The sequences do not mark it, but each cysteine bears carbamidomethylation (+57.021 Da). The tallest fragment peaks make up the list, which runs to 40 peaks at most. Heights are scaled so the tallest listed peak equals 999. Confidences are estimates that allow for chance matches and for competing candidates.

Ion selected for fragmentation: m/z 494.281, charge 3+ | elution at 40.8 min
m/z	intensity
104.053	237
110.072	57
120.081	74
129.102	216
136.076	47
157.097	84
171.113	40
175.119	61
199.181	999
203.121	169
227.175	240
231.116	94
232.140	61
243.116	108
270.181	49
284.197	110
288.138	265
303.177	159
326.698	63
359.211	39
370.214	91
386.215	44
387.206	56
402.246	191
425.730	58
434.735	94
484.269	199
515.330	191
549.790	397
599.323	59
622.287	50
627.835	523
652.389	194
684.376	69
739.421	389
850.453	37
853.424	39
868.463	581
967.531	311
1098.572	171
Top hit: IIGVMVESHLVAGR
ID confidence: high, 99%
Mods: none | Chemical formula: C65H113N19O18S | Explained intensity: 94% | Backbone bonds with an ion: 13 of 13 | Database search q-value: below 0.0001 | Observed mass: 1479.821 Da
Ions assigned:
104.053	237	imm M
110.072	57	imm H
120.081	74	?
129.102	216	GV-CO internal
136.076	47	?
157.097	84	GV internal
171.113	40	IG internal
175.119	61	y1
199.181	999	a2
203.121	169	VM-CO internal
227.175	240	b2
231.116	94	VM internal
232.140	61	y2
243.116	108	?
270.181	49	IGV internal
284.197	110	b3
288.138	265	GVM internal
303.177	159	y3
326.698	63	y6²⁺
359.211	39	?
370.214	91	y7²⁺
386.215	44	?
387.206	56	GVMV internal
402.246	191	y4
425.730	58	y8-H2O²⁺
434.735	94	y8²⁺
484.269	199	y9²⁺
515.330	191	y5
549.790	397	y10²⁺
599.323	59	y11²⁺
622.287	50	?
627.835	523	y12²⁺
652.389	194	y6
684.376	69	y13²⁺
739.421	389	y7
850.453	37	y8-H2O
853.424	39	?
868.463	581	y8
967.531	311	y9
1098.572	171	y10

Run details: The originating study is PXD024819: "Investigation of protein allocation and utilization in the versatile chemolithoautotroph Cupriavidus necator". Sample species: Cupriavidus necator H16. Sample conditions: strain: H16 (DSM 428); genome: GCA_000009285.2; material: whole cells; setting: chemostat steady state; medium: minimal medium, ammonium limitation (fructose carbon source); dilution rate: 0.20 per hour. Protease used: trypsin. Note that the data were acquired on Q Exactive HF with HCD fragmentation.